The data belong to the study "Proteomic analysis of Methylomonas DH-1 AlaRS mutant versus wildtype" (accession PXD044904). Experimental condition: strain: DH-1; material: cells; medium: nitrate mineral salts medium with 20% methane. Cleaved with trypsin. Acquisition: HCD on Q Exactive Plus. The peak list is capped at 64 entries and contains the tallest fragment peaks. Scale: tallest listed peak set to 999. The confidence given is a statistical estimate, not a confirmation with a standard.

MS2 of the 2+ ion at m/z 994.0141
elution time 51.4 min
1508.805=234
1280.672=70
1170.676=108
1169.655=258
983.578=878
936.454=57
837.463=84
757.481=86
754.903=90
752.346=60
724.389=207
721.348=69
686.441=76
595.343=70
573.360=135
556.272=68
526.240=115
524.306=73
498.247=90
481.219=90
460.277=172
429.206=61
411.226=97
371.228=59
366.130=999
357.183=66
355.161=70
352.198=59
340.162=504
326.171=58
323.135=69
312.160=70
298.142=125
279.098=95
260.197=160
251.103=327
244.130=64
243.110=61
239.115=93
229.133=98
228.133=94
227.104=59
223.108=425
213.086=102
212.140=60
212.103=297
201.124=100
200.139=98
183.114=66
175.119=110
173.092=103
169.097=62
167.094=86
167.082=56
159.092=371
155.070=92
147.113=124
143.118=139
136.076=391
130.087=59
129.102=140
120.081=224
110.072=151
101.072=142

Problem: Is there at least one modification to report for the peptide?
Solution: Nope.

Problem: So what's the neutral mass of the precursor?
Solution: 1986.014 Da = 2 × (m/z − 1.00728).

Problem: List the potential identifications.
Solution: SYDLPNQWPEALLAEIK
Certainty: near certain

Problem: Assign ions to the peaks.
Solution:
mz,ion
147.113,y1
260.197,y2
460.277,y4
573.360,y5
686.441,y6
757.481,y7
983.578,y9
1169.655,y10
1508.805,y13
754.903,y13^2
251.103,b2
366.130,b3
129.102,y1-H2O
130.087,y1-NH3
371.228,y3-H2O
223.108,a2
212.103,PN internal
227.104,PE internal
243.110,NQ internal
279.098,YD internal
298.142,PEA internal
326.171,DLP internal
340.162,PNQ internal
411.226,PEAL internal
524.306,PEALL internal
526.240,PNQW internal
595.343,PEALLA internal
101.072,imm(Q)
136.076,imm(Y)
159.092,imm(W)

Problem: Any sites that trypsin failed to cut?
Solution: No missed cleavages.

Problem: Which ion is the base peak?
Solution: At m/z 366.130: b3, corresponding to the first 3 residues (SYD), charge 1+.

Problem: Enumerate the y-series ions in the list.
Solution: y1, y2, y4, y5, y6, y7, y9, y10 and y13.

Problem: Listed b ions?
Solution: b2 and b3.